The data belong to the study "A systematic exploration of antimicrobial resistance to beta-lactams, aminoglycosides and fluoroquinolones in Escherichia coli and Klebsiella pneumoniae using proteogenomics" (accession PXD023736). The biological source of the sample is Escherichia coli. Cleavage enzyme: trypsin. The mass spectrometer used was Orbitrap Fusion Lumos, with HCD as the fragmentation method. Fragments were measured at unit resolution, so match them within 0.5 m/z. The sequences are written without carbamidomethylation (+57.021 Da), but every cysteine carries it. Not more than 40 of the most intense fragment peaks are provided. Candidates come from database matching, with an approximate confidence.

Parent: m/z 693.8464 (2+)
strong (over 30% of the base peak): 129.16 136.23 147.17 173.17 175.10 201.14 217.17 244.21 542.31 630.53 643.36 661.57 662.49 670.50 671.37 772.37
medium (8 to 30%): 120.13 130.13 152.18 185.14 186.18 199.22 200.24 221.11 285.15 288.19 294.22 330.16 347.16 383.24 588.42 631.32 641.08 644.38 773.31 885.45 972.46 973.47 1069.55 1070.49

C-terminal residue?
Arginine, symbol R.

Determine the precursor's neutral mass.
Multiplying (m/z − 1.00728) by 2 gives a neutral mass of 1385.678 Da.

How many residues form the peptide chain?
A total of 13 residues.

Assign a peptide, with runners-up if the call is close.
TDTPSLETPQAAR
Match probability: 0.99
Other contenders: none in contention

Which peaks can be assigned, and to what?
y1 = 175.10 | b2 = 217.17 | y5 = 542.31 | y6 = 643.36 | y7 = 772.37 | y7 isotope = 773.31 | y8 = 885.45 | y9 = 972.46 | y10 = 1069.55 | b10 = 1070.49

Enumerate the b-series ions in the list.
b2 and b10.